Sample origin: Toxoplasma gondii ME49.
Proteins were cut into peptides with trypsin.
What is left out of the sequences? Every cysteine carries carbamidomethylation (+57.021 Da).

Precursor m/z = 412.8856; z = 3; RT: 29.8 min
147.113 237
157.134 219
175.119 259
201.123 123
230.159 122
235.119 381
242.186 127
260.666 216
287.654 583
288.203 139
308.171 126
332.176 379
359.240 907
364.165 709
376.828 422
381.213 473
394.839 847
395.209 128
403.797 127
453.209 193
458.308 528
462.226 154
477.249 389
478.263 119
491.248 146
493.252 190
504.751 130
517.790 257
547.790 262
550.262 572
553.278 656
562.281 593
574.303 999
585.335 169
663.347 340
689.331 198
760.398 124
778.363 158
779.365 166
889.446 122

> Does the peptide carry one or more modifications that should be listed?
No, none.

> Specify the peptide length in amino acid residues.
Number of residues: 11.

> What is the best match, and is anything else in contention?
LPHTVDPLCGK
Estimated probability: 0.99

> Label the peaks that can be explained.
574.303 [y5]; 364.165 [y3]; 553.278 [y10-H2O 2+]; 562.281 [y10 2+]; 287.654 [y5 2+]; 550.262 [int PHTVD]; 477.249 [y4]; 235.119 [int PH]; 332.176 [b6 2+]; 663.347 [b6]; 147.113 [y1]; 689.331 [y6]; 453.209 [int HTVD]; 504.751 [y9-H2O 2+]; 760.398 [b7]; 201.123 [int TV]; 889.446 [y8]

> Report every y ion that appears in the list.
y1, y3, y4, y5, y6, y8 and y10.